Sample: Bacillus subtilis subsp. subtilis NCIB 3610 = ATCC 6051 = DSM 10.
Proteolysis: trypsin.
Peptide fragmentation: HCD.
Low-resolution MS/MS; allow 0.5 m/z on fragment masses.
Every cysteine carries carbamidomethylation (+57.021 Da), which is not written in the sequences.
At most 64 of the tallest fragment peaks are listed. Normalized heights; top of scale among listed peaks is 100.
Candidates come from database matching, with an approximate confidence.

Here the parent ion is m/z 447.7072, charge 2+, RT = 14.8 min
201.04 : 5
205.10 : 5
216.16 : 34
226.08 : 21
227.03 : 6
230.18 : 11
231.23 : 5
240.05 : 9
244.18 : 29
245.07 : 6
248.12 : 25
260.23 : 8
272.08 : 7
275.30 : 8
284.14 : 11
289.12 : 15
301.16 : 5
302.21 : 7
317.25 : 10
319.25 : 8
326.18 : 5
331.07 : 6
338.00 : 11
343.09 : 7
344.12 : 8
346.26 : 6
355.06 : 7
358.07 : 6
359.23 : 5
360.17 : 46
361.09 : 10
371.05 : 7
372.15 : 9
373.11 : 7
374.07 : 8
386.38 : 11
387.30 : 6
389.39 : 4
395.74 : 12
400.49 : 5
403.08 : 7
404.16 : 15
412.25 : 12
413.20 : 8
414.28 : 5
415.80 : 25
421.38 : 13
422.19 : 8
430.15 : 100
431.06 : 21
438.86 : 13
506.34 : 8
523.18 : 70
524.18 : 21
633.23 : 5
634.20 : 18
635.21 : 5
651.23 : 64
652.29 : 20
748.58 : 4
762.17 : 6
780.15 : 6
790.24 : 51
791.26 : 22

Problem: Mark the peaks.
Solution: 216.16 [a2+]; 226.08 [b2-H2O+]; 244.18 [b2+]; 272.08 [y2-NH3+]; 289.12 [y2+]; 326.18 [y5++]; 343.09 [y3-NH3+]; 344.12 [a3+]; 355.06 [b3-NH3+]; 360.17 [y3+]; 361.09 [y3+ 13C]; 372.15 [b3+]; 438.86 [p-H2O++]; 523.18 [y4+]; 524.18 [y4+ 13C]; 633.23 [y5-H2O+]; 651.23 [y5+]; 652.29 [y5+ 13C]

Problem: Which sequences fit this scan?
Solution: NEQYANR 0.99

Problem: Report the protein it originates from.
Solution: Methylenetetrahydrofolate--tRNA-(uracil-5-)-methyltransferase TrmFO (trmFO, P39815), residues 417 to 423.

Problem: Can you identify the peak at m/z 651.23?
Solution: The ion observed at m/z 651.23 is y5+. It represents the last 5 residues (QYANR), charge 1+.

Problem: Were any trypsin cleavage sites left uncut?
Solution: None were missed.